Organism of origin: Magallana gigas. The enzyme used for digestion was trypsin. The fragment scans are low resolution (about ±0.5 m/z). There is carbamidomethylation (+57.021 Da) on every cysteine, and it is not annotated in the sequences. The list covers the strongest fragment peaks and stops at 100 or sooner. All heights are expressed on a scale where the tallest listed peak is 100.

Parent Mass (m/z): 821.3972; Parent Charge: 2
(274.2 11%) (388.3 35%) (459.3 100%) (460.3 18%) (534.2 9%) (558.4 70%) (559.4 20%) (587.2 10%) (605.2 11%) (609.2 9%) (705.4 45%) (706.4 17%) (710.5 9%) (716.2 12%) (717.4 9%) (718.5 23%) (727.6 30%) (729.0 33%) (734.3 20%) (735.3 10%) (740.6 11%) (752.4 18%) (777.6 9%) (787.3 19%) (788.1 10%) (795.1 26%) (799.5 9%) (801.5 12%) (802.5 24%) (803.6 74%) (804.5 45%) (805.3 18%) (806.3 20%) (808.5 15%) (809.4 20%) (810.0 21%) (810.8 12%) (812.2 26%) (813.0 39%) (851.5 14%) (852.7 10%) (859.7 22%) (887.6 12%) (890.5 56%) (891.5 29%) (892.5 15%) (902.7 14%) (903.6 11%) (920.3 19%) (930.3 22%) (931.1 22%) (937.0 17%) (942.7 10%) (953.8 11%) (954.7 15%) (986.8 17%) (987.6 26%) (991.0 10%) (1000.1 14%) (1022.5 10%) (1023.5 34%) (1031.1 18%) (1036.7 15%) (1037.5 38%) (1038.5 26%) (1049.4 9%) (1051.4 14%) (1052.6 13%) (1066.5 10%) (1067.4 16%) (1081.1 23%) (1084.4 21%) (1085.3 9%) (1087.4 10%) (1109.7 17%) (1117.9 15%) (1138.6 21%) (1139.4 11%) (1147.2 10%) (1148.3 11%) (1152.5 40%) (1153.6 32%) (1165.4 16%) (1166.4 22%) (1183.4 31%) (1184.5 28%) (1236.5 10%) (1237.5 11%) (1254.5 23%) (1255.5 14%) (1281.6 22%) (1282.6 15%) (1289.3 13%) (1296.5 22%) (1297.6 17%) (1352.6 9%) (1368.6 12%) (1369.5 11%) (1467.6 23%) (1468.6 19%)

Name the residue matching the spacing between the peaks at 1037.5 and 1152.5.
A difference of 115.0 is observed; it matches aspartate (D), residue mass 115.0.

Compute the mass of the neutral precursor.
1640.780 Da, obtained as 2 × (m/z − 1.00728).

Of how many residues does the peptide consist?
It has 15 residues.

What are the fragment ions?
- 274.2: y2
- 388.3: y3
- 459.3: y4
- 460.3: y4 isotope
- 558.4: y5
- 559.4: y5 isotope
- 587.2: b6-H2O
- 605.2: b6
- 705.4: y6
- 706.4: y6 isotope
- 734.3: b7-H2O
- 735.3: b7-H2O isotope
- 890.5: y8
- 891.5: y8 isotope
- 920.3: b9-NH3
- 1037.5: y9
- 1038.5: y9 isotope
- 1066.5: b10-H2O
- 1067.4: b10-NH3
- 1084.4: b10
- 1085.3: b10 isotope
- 1152.5: y10
- 1153.6: y10 isotope
- 1165.4: b11-H2O
- 1166.4: b11-NH3
- 1183.4: b11
- 1184.5: b11 isotope
- 1236.5: b12-H2O
- 1237.5: b12-NH3
- 1254.5: b12
- 1255.5: b12 isotope
- 1281.6: y11
- 1282.6: y11 isotope
- 1352.6: y12
- 1368.6: b13
- 1369.5: b13 isotope
- 1467.6: b14
- 1468.6: b14 isotope

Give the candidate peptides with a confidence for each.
{"TSTAEDFANFVANVR": "very high"}

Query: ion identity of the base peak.
Ion y4 is the peak at m/z 459.3: the last 4 residues (ANVR), charge 1+.

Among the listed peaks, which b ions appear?
b6, b10, b11, b12, b13 and b14.

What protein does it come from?
Mitochondrial proton/calcium exchanger protein (A0A8W8IU57), residues 285 to 299; number of other genes with the same peptide: 2.